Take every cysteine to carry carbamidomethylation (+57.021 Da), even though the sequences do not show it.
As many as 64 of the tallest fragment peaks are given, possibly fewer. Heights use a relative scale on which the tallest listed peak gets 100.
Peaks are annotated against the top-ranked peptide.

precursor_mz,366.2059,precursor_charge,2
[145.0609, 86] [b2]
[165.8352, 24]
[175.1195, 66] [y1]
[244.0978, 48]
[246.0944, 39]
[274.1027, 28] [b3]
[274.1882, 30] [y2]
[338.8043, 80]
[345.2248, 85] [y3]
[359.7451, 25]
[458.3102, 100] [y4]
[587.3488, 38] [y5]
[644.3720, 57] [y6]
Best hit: SGELAVR (99%)
Elemental formula: C30H54N10O11; Calculated mass: 730.3974 Da; Intensity explained: 69%; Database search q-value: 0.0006; Protein: Very long-chain specific acyl-CoA dehydrogenase, mitochondrial (ACADVL, P49748); Organism: Homo sapiens; Observed mass: 730.397 Da; Order not fixed by the main ion series: none

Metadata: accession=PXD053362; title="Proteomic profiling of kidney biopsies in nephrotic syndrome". Organism of origin: Homo sapiens. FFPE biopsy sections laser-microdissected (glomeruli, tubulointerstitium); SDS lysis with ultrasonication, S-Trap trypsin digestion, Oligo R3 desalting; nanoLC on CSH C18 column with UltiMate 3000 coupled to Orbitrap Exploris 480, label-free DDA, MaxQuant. The sample: material: laser-microdissected kidney biopsy tissue (FFPE); clinical group: idiopathic nephrotic syndrome. Digestion protease: trypsin. Mass spectrometer Orbitrap Exploris 480, fragmentation HCD.